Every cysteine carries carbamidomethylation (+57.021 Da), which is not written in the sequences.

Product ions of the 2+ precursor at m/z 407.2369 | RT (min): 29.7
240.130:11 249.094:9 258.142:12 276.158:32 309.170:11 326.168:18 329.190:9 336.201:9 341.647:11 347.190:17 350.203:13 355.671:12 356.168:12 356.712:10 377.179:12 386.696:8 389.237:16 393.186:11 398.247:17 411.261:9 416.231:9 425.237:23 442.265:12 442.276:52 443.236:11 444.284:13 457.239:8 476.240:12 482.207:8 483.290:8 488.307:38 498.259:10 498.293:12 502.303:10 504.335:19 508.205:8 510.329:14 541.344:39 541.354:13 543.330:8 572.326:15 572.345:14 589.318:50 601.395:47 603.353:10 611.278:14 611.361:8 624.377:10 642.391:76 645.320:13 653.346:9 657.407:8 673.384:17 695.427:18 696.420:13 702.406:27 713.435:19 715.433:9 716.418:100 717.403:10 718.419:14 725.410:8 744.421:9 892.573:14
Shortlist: {"PDIVLEK": "firm"}
Mods: none; Calculated mass: 812.4644 Da; Precursor error: -6.3 ppm; Bonds covered: 5 of 6; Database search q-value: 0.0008; Protein's organism: Candidatus Lokiarchaeum; Neutral mass: 812.459 Da; Order taken from the database: E6-K7
Explained peaks: y2 (276.16), y3 (389.24), y4 (488.31), y5 (601.40), y6 (716.42), b3 (326.17), b4 (425.24), y2-H2O (258.14), y6-NH3²⁺ (350.20)

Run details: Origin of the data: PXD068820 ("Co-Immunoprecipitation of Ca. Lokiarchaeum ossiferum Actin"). The biological material was derived from Candidatus Lokiarchaeum ossiferum. Sample conditions: material: formaldehyde-crosslinked cell lysate; treatment: IgG beads (control); extract: immunoprecipitation, on-bead digest. Peptides were produced with trypsin as the protease. Data were collected on timsTOF HT.